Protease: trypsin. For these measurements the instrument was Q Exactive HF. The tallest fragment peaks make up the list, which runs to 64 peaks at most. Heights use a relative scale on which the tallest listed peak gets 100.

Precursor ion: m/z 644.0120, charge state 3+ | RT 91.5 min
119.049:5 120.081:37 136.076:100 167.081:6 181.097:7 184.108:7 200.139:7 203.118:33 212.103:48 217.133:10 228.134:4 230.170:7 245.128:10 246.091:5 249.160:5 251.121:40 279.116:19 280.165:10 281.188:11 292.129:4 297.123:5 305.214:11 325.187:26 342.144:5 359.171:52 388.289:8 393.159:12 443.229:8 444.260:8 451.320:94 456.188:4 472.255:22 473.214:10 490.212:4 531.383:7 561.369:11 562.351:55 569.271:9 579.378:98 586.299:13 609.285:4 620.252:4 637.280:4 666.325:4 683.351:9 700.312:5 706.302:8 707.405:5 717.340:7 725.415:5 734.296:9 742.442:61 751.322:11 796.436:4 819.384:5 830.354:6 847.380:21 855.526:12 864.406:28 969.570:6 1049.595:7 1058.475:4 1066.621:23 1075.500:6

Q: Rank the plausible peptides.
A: FMNPFNLPNLYQK[+304.2071] (99%)

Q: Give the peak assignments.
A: immonium Y 136.08, y2 579.38, y1 451.32, y3 742.44, y2-NH3 562.35, internal NPF 359.17, internal NP 212.10, a2 251.12, immonium F 120.08, b7 864.41, internal NLP 325.19, y6 1066.62, internal PFNL 472.26, b7-NH3 847.38, b2 279.12, b3 393.16, y4 855.53, b6 751.32, cleaved tag 305.21, y2-H2O 561.37, internal NPFN 473.21, internal PF-CO 217.13, internal PF 245.13, b6-NH3 734.30, internal PFNLPN 683.35, y6-NH3 1049.60, internal NP-CO 184.11, internal NL-CO 200.14, y5 969.57, b9 1075.50, y3-NH3 725.42, internal MN 246.09, internal NL 228.13, b4 490.21, internal YQ 292.13, b9-NH3 1058.48, a5 609.29, b5 637.28, b5-NH3 620.25

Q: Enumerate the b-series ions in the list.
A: b2, b3, b4, b5, b6, b7 and b9.

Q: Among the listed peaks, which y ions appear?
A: y1, y2, y3, y4, y5 and y6.